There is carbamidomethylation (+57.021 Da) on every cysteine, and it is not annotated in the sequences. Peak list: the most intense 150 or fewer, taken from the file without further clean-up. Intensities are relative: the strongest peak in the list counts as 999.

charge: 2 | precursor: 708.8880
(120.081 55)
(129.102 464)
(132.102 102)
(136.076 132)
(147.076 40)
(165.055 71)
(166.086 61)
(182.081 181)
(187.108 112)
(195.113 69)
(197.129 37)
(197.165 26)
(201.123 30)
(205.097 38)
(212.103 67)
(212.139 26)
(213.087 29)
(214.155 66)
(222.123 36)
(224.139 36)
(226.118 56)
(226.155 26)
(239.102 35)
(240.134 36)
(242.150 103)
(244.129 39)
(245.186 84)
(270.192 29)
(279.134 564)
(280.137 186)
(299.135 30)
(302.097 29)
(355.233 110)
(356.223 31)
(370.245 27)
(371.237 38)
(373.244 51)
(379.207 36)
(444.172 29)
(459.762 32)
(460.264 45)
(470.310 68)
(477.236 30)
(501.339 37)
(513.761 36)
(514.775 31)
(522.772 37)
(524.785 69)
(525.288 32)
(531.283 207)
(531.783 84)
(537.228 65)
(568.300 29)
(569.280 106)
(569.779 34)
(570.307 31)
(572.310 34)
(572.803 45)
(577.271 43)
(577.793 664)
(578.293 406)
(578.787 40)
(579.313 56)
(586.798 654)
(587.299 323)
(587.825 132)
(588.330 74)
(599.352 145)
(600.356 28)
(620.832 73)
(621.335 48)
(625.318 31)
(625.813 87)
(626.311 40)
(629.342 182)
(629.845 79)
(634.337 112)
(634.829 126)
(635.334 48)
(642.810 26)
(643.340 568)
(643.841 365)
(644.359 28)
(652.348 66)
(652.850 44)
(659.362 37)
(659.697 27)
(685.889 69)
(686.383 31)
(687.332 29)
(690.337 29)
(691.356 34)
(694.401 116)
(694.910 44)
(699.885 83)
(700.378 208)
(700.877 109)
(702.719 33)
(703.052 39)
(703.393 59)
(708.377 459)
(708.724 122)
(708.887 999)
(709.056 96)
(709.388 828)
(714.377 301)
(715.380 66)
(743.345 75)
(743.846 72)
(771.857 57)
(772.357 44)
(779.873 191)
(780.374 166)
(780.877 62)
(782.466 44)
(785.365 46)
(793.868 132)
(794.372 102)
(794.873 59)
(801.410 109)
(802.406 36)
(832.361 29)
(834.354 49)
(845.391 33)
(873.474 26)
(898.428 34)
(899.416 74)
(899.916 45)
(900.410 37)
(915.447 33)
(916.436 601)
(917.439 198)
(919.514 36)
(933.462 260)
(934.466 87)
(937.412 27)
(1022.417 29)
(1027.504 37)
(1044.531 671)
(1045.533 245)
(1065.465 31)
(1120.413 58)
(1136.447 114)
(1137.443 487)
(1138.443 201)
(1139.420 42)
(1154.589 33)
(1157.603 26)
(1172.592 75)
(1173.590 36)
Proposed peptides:
1) RITVEDSDKQLL, 0.99
Theoretical neutral mass: 1415.7620 Da | Precursor mass error: -0.4 ppm | Intensity explained: 52% | Bonds covered: 10 of 11 | Organism: Homo sapiens | Order not shown by the fragments: R1-I2
Ion assignments: 708.887 [p 2+]; 709.388 [p 2+ iso1]; 1044.531 [b9]; 577.793 [b10-H2O 2+]; 586.798 [b10 2+]; 916.436 [b8]; 643.340 [b11 2+]; 578.293 [b10-H2O 2+ iso1]; 643.841 [b11 2+ iso1]; 587.299 [b10 2+ iso1]; 714.377 [b6]; 1045.533 [b9 iso1]; 700.378 [p-NH3 2+]; 917.439 [b8 iso1]; 599.352 [b5]; 634.829 [b11-NH3 2+]; 634.337 [b11-H2O 2+]; 355.233 [y3-H2O]; 801.410 [b7]; 700.877 [p-NH3 2+ iso1]; 242.150 [int(QL)]; 132.102 [y1]; 245.186 [y2]; 699.885 [p-H2O 2+]; 1172.592 [b10]; 899.416 [b8-NH3]; 470.310 [b4]; 715.380 [b6 iso1]; 214.155 [int(QL-CO)]; 703.393 [y6]; 373.244 [y3]; 635.334 [b11-NH3 2+ iso1]; 244.129 [int(DK)]; 371.237 [b3]; 1027.504 [b9-NH3]; 522.772 [b9 2+]; 501.339 [y4]; 802.406 [b7 iso1]; 513.761 [b9-H2O 2+]; 1173.590 [b10 iso1]; 898.428 [b8-H2O]; 1154.589 [b10-H2O]; 686.383 [a6]; 201.123 [int(TV)]; 270.192 [b2]; 600.356 [b5 iso1]; 370.245 [int(KQL)]

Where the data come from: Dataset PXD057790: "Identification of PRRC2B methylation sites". Source organism: Homo sapiens. The sample: strain: HEK 293T; extract: chymotrypsin digest. The proteins were cleaved with chymotrypsin. The peptide ions were fragmented by HCD; the mass spectrometer was Q Exactive.